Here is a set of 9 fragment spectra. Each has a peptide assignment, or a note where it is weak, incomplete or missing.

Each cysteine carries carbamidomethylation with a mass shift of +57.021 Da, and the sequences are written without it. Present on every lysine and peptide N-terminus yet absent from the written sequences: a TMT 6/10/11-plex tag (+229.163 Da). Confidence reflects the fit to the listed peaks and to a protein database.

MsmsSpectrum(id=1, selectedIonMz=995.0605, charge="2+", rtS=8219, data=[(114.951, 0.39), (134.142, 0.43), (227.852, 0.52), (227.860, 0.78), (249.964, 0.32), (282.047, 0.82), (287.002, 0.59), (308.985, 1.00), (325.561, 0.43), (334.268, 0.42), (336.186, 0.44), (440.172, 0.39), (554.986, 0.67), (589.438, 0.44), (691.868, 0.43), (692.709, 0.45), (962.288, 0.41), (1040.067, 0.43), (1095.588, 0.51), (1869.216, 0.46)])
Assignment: unknown

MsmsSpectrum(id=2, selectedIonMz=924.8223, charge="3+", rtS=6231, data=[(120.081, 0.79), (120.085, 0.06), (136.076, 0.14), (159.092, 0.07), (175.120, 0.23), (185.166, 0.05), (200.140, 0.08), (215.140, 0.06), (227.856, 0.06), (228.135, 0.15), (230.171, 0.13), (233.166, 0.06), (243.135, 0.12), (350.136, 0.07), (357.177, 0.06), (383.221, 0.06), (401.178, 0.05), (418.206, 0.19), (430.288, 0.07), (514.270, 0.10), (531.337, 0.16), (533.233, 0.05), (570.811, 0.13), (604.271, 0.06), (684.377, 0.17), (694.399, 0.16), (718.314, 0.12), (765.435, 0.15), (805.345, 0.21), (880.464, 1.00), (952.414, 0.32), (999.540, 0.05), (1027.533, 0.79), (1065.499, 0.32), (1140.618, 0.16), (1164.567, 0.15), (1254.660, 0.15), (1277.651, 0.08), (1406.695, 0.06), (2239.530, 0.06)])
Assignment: unassigned

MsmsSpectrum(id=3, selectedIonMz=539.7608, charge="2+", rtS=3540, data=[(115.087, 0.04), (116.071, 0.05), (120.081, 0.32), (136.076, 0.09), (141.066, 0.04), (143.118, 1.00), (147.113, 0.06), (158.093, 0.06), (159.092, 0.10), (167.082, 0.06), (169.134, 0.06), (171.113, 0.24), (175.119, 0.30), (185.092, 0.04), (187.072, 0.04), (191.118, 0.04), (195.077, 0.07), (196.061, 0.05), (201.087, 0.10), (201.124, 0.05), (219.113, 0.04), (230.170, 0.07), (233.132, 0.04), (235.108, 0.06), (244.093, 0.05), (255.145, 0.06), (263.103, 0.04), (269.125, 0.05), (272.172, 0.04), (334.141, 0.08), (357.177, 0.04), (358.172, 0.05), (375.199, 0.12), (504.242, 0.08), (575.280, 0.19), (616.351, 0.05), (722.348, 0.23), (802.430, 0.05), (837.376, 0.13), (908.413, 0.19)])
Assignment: NCSESPR, 0.30; alternatively another sequence or form, 0.70
Peak identities: [(158.093, "y1-NH3"), (175.119, "y1"), (230.170, "tag ion"), (255.145, "y2-NH3"), (272.172, "y2"), (504.242, "b2"), (575.280, "y5")]

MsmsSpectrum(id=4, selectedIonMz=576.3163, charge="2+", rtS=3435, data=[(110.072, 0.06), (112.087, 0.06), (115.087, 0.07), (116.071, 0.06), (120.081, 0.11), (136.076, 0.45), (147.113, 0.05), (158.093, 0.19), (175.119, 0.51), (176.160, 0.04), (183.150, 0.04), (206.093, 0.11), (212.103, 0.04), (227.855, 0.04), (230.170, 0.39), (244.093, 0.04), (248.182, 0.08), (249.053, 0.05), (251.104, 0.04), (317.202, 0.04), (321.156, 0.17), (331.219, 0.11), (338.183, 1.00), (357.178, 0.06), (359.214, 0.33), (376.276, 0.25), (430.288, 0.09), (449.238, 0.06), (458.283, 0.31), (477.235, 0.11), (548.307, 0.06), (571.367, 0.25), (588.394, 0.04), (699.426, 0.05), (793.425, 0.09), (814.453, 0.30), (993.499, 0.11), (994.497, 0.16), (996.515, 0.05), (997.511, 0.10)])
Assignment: EVLQDYR, 0.85; alternatively another sequence or form, 0.15
Formula: C48[13C]4H83N12[15N]O16; Calculated monoisotopic mass: 1150.6185 Da; Explained intensity: 71%; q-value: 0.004; Source protein: Glutamyl-tRNA(Gln) amidotransferase subunit B, mitochondrial (GatB, Q9VCD0); Location: 288-294; Taxon: Drosophila melanogaster
Peak identities: [(112.087, "Imm-R-NH3"), (136.076, "Imm-Y"), (158.093, "y1-NH3"), (175.119, "y1"), (230.170, "tag ion"), (244.093, "int QD"), (321.156, "y2-NH3"), (331.219, "a1"), (338.183, "y2"), (357.178, "int LQD"), (359.214, "b1"), (430.288, "a2"), (458.283, "b2"), (571.367, "b3"), (699.426, "b4"), (793.425, "y6"), (814.453, "b5")]

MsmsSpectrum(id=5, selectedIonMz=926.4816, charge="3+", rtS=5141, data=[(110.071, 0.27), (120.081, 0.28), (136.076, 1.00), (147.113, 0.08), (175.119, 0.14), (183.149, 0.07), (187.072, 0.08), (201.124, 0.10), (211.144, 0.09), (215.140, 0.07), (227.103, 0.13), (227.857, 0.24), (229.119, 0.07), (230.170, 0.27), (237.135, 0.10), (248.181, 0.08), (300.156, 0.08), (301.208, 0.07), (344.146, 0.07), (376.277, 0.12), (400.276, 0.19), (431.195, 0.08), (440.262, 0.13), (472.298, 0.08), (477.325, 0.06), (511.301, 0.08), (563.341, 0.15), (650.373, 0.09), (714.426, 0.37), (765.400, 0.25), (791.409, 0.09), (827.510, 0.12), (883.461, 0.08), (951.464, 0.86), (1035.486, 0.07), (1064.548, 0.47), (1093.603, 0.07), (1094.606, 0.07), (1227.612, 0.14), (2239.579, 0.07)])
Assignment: none found

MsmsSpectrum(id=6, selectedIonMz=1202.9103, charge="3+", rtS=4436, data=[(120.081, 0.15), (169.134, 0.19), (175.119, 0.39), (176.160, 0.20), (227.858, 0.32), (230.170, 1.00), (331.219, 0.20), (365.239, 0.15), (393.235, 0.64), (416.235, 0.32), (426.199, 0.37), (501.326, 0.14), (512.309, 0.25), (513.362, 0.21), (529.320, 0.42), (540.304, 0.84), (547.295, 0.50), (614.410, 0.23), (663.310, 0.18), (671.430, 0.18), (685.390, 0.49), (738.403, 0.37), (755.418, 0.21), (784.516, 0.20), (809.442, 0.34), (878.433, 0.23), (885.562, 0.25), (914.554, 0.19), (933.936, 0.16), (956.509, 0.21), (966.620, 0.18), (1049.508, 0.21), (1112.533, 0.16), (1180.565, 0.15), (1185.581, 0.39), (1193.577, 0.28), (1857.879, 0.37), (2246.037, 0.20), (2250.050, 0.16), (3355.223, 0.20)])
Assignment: unassigned

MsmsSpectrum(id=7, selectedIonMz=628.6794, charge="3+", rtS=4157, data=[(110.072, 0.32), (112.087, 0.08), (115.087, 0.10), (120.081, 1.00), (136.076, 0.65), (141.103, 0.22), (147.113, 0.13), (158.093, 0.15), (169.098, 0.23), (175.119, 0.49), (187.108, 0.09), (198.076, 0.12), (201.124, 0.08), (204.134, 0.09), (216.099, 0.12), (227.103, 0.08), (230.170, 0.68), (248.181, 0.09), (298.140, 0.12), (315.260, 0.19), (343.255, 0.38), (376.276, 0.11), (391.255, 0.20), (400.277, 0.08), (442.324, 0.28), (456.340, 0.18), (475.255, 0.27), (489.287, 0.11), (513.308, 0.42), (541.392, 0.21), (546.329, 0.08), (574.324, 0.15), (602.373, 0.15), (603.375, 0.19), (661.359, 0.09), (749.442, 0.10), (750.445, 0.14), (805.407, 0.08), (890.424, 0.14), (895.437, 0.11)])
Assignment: no peptide assigned

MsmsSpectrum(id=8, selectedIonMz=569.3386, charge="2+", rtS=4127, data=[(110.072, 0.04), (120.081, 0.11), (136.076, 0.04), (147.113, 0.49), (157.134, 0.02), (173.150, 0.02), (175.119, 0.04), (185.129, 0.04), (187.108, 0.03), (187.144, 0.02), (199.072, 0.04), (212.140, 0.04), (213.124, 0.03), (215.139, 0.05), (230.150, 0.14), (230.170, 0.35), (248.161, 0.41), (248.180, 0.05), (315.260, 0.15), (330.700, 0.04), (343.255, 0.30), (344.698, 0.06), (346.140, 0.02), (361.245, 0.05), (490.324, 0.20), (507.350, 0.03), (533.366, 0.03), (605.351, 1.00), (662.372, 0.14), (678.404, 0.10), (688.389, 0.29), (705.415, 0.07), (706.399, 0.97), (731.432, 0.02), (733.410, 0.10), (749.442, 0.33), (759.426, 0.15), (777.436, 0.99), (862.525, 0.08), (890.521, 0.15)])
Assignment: unknown

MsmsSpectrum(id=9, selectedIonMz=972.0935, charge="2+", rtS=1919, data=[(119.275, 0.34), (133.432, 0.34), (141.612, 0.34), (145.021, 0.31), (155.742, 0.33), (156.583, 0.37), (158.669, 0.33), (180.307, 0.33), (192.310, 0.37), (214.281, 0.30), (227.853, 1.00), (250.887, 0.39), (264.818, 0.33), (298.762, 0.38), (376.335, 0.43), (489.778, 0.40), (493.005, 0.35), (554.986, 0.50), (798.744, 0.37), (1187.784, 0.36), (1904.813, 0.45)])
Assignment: unidentified

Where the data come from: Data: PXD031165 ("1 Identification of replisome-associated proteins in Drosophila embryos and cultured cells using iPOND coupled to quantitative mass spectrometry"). This one is from Drosophila melanogaster. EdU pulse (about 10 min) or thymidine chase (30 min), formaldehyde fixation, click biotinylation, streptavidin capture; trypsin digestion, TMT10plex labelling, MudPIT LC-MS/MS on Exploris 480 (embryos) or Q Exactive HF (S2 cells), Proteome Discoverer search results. Sample conditions: extract: iPOND streptavidin pull-down of EdU-labelled nascent chromatin; multiplexed conditions: EdU pulse and thymidine chase replicates. Cleavage enzyme: trypsin. MS/MS fragmentation: HCD.